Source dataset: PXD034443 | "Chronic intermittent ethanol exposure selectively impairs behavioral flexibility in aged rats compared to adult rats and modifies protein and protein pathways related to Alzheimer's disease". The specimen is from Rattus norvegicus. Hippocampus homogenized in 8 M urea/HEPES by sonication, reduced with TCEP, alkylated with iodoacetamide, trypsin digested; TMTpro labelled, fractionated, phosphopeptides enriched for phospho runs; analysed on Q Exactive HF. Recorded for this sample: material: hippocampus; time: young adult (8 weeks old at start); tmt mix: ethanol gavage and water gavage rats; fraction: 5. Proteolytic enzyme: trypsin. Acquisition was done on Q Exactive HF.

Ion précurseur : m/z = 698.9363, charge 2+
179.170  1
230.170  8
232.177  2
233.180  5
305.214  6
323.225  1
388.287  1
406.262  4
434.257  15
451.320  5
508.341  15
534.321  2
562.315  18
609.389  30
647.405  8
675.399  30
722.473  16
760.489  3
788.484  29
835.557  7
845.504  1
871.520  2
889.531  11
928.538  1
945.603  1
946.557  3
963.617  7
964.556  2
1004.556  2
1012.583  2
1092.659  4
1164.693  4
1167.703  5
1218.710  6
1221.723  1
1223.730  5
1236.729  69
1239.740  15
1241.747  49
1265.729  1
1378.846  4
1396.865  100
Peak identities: 451.32 -> y1, 508.34 -> y2, 609.39 -> y3, 722.47 -> y4, 835.56 -> y5, 963.62 -> y6, 434.26 -> b1, 562.32 -> b2, 675.40 -> b3, 788.48 -> b4, 889.53 -> b5, 946.56 -> b6, 945.60 -> y6-H2O, 871.52 -> b5-H2O, 928.54 -> b6-H2O, 406.26 -> a1, 534.32 -> a2, 647.41 -> a3, 760.49 -> a4, 1396.87 -> p, 305.21 -> intact tag
Matches:
1. [+304.2071]-EQLITGK[+304.2071] (confidence 0.99)
Cleavages seen: 6 of 6
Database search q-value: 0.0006
Precursor neutral mass: 1395.858 Da
Order not fixed by the main ion series: none